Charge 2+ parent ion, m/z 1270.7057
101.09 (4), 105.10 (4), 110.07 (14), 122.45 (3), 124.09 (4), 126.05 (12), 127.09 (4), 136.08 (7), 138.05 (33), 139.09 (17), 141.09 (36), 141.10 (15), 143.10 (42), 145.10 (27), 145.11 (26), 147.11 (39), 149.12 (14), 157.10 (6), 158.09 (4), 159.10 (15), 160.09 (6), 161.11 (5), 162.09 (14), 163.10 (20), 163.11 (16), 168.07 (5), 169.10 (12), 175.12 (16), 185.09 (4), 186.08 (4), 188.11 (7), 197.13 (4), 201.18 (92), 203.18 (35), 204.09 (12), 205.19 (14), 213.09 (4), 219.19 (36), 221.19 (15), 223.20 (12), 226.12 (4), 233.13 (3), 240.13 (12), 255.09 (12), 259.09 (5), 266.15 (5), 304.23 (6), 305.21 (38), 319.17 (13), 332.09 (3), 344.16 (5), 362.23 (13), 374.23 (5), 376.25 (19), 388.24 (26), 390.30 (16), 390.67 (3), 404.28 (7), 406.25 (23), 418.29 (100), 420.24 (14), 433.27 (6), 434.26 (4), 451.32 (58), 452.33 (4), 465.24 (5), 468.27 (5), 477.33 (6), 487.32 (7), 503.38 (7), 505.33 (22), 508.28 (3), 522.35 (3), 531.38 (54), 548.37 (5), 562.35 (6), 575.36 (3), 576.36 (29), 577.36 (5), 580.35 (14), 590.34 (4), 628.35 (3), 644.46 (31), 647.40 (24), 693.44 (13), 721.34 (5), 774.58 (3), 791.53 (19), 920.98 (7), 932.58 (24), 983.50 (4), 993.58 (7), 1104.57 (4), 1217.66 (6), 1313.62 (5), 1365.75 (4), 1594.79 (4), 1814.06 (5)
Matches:
1. [+304.2054]-LLLFSDGNSQGATPAAIEK[+304.2054], high
Modified residues: an iTRAQ 8-plex tag on the N-terminus and an iTRAQ 8-plex tag on K19; Molecular formula: C99[13C]14H186N28[15N]2O35; Calculated mass: 2539.4107 Da; Intensity explained: 28%; Backbone bonds with an ion: 9 of 18; From protein: Collagen alpha-1(VI) chain (COL6A1, P12109); Position in protein: 939-957; Observed mass: 2539.397 Da; Residues the ladder does not order: S5-D6, G7-T13, P14-A16
Peak assignments: 418.29: b1, 451.32: y1, 531.38: b2, 305.21: cleaved tag, 644.46: b3, 932.58: y6, 791.53: b4, 390.30: a1, 580.35: y2, 693.44: y3, 240.13: int. PAA, 993.58: b6, 503.38: a2, 562.35: y2-H2O

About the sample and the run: Material from Homo sapiens was analysed. Experimental condition: material: uterosacral ligament connective tissue. The enzyme used for digestion was trypsin. Acquisition instrument: Q Exactive.